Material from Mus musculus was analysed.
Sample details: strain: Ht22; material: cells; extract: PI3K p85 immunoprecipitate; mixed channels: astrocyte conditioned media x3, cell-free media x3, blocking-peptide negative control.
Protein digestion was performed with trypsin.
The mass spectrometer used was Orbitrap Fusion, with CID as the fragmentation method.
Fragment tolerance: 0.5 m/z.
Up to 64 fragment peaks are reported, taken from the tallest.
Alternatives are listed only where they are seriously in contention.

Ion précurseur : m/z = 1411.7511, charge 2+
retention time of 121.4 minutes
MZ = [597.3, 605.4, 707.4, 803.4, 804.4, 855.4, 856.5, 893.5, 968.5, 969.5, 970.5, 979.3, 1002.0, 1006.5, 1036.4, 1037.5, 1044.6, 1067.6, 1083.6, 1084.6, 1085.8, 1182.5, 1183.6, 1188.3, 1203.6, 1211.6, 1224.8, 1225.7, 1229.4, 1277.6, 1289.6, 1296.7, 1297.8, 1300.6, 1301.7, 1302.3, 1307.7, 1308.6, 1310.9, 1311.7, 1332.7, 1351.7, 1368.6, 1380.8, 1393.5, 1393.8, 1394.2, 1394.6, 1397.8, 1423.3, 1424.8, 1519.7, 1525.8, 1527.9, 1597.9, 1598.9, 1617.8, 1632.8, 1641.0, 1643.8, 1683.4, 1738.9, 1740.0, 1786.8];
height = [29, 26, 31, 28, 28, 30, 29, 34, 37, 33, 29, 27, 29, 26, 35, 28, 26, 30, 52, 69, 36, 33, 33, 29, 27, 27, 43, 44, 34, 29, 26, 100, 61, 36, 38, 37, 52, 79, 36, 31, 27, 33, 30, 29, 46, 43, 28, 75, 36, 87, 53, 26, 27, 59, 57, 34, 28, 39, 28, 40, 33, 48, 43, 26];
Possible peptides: {"(+304.21)-LGEHNIN(+0.98)VLEGNEQ(+0.98)FVNSAK(+304.21)": "speculative", "(+304.21)-LGEHN(+0.98)IN(+0.98)VLEGNEQFVNSAK(+304.21)": "speculative", "(+304.21)-LGEHNIN(+0.98)VLEGNEQFVN(+0.98)SAK(+304.21)": "speculative", "(+304.21)-LGEHNIN(+0.98)VLEGN(+0.98)EQFVNSAK(+304.21)": "speculative"}
Same sequence; the site is what is uncertain.
Measured neutral mass: 2821.488 Da
Assigned peaks, assuming the first: 855.4 = b_5; 968.5 = b_6; 1083.6 = b_7; 1182.5 = b_8; 1277.6 = b_9-H2O; 1380.8 = y_10-H2O; 1424.8 = b_10; 1527.9 = y_11; 1641.0 = y_12; 1740.0 = y_13